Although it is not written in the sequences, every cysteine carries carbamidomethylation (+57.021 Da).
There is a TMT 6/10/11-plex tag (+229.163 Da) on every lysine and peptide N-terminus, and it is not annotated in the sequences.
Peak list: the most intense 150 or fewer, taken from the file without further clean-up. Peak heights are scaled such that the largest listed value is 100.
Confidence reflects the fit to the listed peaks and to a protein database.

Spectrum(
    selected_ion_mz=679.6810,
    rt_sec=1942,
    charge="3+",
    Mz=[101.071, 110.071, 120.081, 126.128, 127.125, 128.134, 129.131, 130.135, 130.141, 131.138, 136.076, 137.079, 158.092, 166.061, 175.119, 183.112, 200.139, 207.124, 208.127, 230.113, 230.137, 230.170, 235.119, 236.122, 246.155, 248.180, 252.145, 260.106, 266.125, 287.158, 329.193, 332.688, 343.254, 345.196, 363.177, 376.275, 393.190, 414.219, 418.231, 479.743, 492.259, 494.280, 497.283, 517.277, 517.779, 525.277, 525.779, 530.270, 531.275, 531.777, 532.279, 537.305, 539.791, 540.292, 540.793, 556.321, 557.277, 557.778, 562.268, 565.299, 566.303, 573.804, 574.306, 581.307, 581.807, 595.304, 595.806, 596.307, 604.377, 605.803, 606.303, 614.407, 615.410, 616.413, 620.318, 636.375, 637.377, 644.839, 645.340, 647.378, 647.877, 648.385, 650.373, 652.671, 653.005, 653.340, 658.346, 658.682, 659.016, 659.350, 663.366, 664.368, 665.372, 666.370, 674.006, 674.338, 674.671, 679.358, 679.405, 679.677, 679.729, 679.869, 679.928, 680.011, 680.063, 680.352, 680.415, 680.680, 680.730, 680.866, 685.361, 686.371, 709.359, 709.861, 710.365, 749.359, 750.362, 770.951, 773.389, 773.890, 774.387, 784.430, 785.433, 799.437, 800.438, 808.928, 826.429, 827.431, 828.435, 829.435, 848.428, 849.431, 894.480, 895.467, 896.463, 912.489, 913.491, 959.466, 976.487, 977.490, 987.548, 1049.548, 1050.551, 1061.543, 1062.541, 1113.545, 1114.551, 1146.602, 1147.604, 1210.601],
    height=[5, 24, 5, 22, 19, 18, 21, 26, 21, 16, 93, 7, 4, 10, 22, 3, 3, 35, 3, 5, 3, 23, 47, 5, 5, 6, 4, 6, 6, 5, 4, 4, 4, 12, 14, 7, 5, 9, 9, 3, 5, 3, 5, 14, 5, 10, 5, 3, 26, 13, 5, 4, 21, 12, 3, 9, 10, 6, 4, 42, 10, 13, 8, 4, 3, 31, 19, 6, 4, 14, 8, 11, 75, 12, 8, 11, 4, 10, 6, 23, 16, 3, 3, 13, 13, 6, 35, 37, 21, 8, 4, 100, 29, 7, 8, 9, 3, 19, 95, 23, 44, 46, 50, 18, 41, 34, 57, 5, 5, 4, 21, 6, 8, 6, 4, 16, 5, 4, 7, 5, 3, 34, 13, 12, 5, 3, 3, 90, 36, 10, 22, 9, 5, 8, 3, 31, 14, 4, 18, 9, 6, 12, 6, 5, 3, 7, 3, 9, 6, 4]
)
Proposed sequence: GMFVYPHQVEQVM(ox)AR
Match probability: 99%
Not ruled out: none found
Modifications: oxidation on M13
Molecular formula: C88[13C]4H142N23[15N]O24S2
Monoisotopic mass: 2036.0175 Da
Error: +1.8 ppm
Matched intensity: 65%
Protein match: Phenylacetate--CoA ligase (DQK91_10110, A0A6P1ZHX6)
Observed mass: 2036.021 Da
Order not fixed by the main ion series: G1-M2
Peak labels: 175.119: y1 +R | 246.155: y2 +A | 393.190: y3 +M(ox) | 492.259: y4 +V | 620.318: y5 +Q | 749.359: y6 +E | 848.428: y7 +V | 976.487: y8 +Q | 1113.545: y9 +H | 557.277: y9++ | 1210.601: y10 +P | 605.803: y10++ | 418.231: b2 +GM | 565.299: b3 +F | 664.368: b4 +V | 827.431: b5 +Y | 1061.543: b7 +PH | 531.275: b7++ | 595.304: b8++ +Q | 644.839: b9++ +V | 709.359: b10++ +E | 773.389: b11++ +Q | 158.092: y1-NH3 | 329.193: y3-CH4SO | 556.321: y5-CH4SO | 685.361: y6-CH4SO | 784.430: y7-CH4SO | 912.489: y8-CH4SO | 959.466: y8-NH3 | 479.743: y8-H2O++ | 1049.548: y9-CH4SO | 525.277: y9-CH4SO++ | 1146.602: y10-CH4SO | 573.804: y10-CH4SO++ | 537.305: a3 | 636.375: a4 | 799.437: a5 | 658.346: parent-CH4SO+++ | 674.006: parent-NH3+++ | 679.677: parent+++ | 207.124: int(PH-CO) | 235.119: int(PH) | 266.125: int(HQ) | 363.177: int(PHQ) | 101.071: imm(Q) | 110.071: imm(H) | 120.081: imm(F) | 136.076: imm(Y) | 230.170: tag ion | 126.128: reporter ion | 127.125: reporter ion | 128.134: reporter ion | 129.131: reporter ion | 130.135: reporter ion | 130.141: reporter ion | 131.138: reporter ion | 137.079: imm(Y) isotope | 208.127: int(PH-CO) isotope | 236.122: int(PH) isotope | 525.779: y9-CH4SO++ isotope | 531.777: b7++ isotope | 532.279: b7++ 2nd isotope | 557.778: y9++ isotope | 566.303: b3 isotope | 574.306: y10-CH4SO++ isotope | 595.806: b8++ isotope | 596.307: b8++ 2nd isotope | 606.303: y10++ isotope | 637.377: a4 isotope | 645.340: b9++ isotope | 658.682: parent-CH4SO+++ isotope | 659.016: parent-CH4SO+++ 2nd isotope | 659.350: parent-CH4SO+++ 3rd isotope | 665.372: b4 isotope | 666.370: b4 2nd isotope | 674.338: parent-NH3+++ isotope | 674.671: parent-NH3+++ 2nd isotope | 686.371: y6-CH4SO isotope | 709.861: b10++ isotope | 710.365: b10++ 2nd isotope | 750.362: y6 isotope | 773.890: b11++ isotope | 774.387: b11++ 2nd isotope | 785.433: y7-CH4SO isotope | 800.438: a5 isotope | 828.435: b5 isotope | 829.435: b5 2nd isotope | 849.431: y7 isotope | 913.491: y8-CH4SO isotope | 977.490: y8 isotope | 1050.551: y9-CH4SO isotope | 1062.541: b7 isotope | 1114.551: y9 isotope | 1147.604: y10-CH4SO isotope

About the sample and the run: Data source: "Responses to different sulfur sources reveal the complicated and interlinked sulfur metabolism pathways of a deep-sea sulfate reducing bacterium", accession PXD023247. Sample: Oceanidesulfovibrio marinus. The sample: run type: fraction series; strain: CS1; material: cells. The proteins underwent trypsin digestion. How were the spectra acquired? On Q Exactive Plus, using HCD.